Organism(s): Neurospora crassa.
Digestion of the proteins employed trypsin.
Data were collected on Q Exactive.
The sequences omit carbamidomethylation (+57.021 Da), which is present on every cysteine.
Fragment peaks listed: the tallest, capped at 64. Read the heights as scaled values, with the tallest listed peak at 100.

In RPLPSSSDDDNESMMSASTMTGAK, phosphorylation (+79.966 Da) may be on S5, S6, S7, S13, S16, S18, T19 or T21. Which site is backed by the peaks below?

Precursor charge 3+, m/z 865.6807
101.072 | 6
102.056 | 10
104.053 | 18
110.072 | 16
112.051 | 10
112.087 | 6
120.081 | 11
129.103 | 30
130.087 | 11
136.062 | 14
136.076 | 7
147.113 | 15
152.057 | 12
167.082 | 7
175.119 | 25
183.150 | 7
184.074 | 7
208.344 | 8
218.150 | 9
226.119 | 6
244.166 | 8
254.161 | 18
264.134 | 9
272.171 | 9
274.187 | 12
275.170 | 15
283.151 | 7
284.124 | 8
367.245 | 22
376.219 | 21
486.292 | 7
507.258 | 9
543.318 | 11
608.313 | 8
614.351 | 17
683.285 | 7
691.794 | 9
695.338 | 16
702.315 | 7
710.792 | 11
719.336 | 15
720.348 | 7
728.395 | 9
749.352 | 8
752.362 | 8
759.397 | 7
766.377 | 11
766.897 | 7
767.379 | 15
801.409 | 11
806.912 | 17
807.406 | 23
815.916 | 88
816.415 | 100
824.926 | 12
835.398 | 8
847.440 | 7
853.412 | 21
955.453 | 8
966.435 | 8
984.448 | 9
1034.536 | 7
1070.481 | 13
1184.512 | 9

Site = S13; peptide = RPLPSSSDDDNES(+79.97)MMSASTMTGAK. y9 at 853.412 and y10 at 984.448: consistent with S13, not with S16. ion(s): y7 at 695.338, y8 at 766.377 and y9 at 853.412 | fits: S13 | does not fit: S18. ion(s): b9 at 955.453 and b10 at 1070.481 | fits: S13 | does not fit: S7.

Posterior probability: 90%
Identified fragments:
mz,ion
102.056,immonium E
104.053,immonium M
112.087,immonium R-NH3
129.103,y1-H2O
130.087,y1-NH3
147.113,y1
175.119,b3-H2O²⁺
218.150,y2
254.161,b2
275.170,y3
367.245,b3
376.219,y4
507.258,y5
608.313,y6
691.794,b13-H3PO4²⁺
695.338,y7
749.352,y8-NH3
766.377,y8
835.398,y9-H2O
853.412,y9
955.453,b9
966.435,y10-H2O
984.448,y10
1070.481,b10
1184.512,b11